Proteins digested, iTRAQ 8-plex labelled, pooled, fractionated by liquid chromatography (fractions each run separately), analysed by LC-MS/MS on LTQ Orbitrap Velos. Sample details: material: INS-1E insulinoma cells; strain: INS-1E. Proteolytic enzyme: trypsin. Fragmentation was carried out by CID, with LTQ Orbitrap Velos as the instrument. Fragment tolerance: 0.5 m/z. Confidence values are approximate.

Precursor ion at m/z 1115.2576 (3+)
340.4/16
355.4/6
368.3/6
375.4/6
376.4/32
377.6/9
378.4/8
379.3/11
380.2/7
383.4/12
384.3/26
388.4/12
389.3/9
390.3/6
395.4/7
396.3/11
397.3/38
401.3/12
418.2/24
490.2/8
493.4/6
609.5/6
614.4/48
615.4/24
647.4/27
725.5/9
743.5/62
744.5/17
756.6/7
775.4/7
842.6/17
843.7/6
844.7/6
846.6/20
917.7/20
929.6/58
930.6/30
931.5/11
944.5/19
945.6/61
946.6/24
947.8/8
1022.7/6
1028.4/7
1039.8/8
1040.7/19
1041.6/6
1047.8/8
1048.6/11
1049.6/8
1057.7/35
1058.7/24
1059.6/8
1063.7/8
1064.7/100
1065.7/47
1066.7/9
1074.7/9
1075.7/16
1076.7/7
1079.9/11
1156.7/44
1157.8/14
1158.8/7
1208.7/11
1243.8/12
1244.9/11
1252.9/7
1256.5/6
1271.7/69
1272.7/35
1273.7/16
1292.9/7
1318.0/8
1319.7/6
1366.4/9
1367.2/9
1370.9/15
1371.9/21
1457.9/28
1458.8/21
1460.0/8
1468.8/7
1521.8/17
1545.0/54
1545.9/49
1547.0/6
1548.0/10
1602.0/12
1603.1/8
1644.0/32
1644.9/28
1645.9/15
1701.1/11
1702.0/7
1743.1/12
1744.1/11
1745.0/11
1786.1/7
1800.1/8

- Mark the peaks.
  y3 = 418.2; y5 = 614.4; y6 = 743.5; y7 = 842.6; y8 = 929.6; y9 = 1057.7; y10 = 1156.7; y11 = 1271.7; y12 = 1370.9; y13 = 1457.9; y14 = 1545.0; y15 = 1644.0; y16 = 1743.1; b1 = 376.4; b3 = 647.4; b4 = 775.4; b4++ = 388.4; b5 = 846.6; b6 = 945.6; b9 = 1318.0; b12 = 1602.0; b13 = 1701.1; b14 = 1800.1; b26++ = 1521.8; y3-NH3 = 401.3; y6-H2O = 725.5; b7-H2O = 1074.7; b7-NH3 = 1075.7; a7 = 1064.7; b1 13C = 377.6; y5 13C = 615.4; y6 13C = 744.5; y7 13C = 843.7; y8 13C = 930.6; b6 13C = 946.6; y9 13C = 1058.7; b7-NH3 13C = 1076.7; y10 13C = 1157.8; y11 13C = 1272.7; y13 13C = 1458.8; y14 13C = 1545.9; b12 13C = 1603.1; y15 13C = 1644.9; b13 13C = 1702.0; y16 13C = 1744.1

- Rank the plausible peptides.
  (itraq8)-ARDQAVFPQNGLVVSSVDVQSVEPVDQR
Confidence: near certain, 99%

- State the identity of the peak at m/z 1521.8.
  Peak at m/z 1521.8, assigned b26++: the first 26 residues (ARDQAVFPQNGLVVSSVDVQSVEPVD), charge 2+.

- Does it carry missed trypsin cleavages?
  1 left uncut: after R2.